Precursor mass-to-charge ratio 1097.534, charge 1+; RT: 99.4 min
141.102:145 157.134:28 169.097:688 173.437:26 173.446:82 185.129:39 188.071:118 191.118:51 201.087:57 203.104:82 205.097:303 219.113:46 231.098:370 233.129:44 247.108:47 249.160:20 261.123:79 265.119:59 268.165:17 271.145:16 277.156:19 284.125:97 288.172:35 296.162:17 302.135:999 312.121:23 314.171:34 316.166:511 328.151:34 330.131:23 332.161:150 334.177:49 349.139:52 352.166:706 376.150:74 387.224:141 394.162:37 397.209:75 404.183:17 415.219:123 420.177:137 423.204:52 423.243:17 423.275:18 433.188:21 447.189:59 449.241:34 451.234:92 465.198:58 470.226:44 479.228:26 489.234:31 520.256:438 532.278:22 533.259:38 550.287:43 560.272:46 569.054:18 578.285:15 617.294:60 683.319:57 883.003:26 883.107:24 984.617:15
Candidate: TEALYPAFW - very high, 99%
Modified residues: none; Molecular formula: C55H72N10O14; Share of listed intensity explained: 78%; Bonds covered: 7 of 8; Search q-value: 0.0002; Source protein: E3 ubiquitin/ISG15 ligase TRIM25 (TRIM25, Q14258); Residues: 608-616; Residues whose order the peaks leave open: T1-E2
Identified fragments: b3+ = 302.135, y2+ = 352.166, int. PA = 169.097, int. PAF = 316.166, y4+ = 520.256, b2+ = 231.098, y1+ = 205.097, int. YPA = 332.161, int. PA-CO = 141.102, a4+ = 387.224, b4+ = 415.219, a2+ = 203.104, int. YP = 261.123, b4-H2O+ = 397.209, int. EA = 201.087, y5+ = 683.319, y3+ = 423.204, int. AF-CO = 191.118, int. AF = 219.113, b5-H2O+ = 560.272, int. YP-CO = 233.129, a5+ = 550.287, int. AL = 185.129, int. EAL = 314.171, int. AL-CO = 157.134, int. YPAF = 479.228, int. LY-CO = 249.160, int. LY = 277.156, int. EAL-H2O = 296.162, b5+ = 578.285

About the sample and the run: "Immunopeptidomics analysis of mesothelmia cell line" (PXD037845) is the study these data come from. Sample source (organism): Homo sapiens. HLA class I immunopeptidome of a patient-derived epithelioid mesothelioma cell line, explored to find candidate tumor antigens (cancer testis antigens, endogenous retrovirus-derived and modified peptides) for vaccines. HLA-I peptides were immunoprecipitated from one cell line and fractionated into 10 pooled RP-HPLC fractions, each analysed by LC-MS/MS. The experiment did not involve protease digestion of the sample. Mass spectrometer: Orbitrap Fusion.